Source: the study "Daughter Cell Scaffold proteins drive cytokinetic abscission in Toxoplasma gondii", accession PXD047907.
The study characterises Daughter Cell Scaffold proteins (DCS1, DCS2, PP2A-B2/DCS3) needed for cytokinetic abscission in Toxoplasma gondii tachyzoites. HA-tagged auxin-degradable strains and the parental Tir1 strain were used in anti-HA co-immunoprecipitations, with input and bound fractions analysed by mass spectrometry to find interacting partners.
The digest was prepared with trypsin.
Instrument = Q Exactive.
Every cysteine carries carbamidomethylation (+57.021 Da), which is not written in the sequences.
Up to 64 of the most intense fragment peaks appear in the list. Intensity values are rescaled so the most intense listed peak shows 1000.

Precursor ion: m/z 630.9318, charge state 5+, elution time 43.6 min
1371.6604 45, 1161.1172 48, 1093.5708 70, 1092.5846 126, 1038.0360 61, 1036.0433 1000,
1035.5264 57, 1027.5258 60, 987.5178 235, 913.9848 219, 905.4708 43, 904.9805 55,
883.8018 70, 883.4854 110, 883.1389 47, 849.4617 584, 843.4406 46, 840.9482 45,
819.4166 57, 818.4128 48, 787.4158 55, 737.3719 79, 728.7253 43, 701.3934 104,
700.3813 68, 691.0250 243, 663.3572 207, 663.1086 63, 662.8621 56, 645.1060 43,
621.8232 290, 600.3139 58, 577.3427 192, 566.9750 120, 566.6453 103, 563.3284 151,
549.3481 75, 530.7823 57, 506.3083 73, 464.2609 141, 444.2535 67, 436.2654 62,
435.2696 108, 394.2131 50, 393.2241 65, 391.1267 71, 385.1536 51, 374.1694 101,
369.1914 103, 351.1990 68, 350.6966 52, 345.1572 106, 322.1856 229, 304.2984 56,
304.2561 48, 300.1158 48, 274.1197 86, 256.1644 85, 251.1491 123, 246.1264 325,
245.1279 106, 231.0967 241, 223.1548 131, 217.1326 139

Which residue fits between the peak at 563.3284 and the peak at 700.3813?
Difference 137.0529, in line with histidine (H) (residue mass 137.0589).

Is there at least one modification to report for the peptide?
Negative.

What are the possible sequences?
TECLAALAHLPFEPNVRPSLFSHQLFR (0.99)

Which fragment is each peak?
int. PF-CO 217.1326
int. HL-CO 223.1548
b2+ 231.0967
int. PF 245.1279
int. CL-CO 246.1264
int. HL 251.1491
int. LAA 256.1644
int. CL 274.1197
y2+ 322.1856
int. CLA 345.1572
y5++ 350.6966
int. PFE 374.1694
b3+ 391.1267
int. ALAH 393.2241
y6++ 394.2131
y3+ 435.2696
y4+ 563.3284
y14+++ 566.6453
y14+++ iso1 566.9750
y17+++ 691.0250
y5+ 700.3813
y18+++ 728.7253
y6+ 787.4158
y14-NH3++ 840.9482
y14++ 849.4617
y23+++ 883.1389
y15-H2O++ 904.9805
y15-NH3++ 905.4708
y15++ 913.9848
y16++ 987.5178
y17-NH3++ 1027.5258
y17++ 1036.0433
y18++ 1092.5846
y19++ 1161.1172

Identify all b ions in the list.
b2 and b3.

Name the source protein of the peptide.
Putative eukaryotic translation initiation factor 3 subunit 7 (TGGT1_317720, S7UGQ9), residues 41 to 67.

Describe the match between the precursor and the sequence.
Computed m/z 630.9319, giving -0.2 ppm error.

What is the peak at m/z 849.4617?
m/z 849.4617 is y14++: the last 14 residues (PNVRPSLFSHQLFR), charge 2+.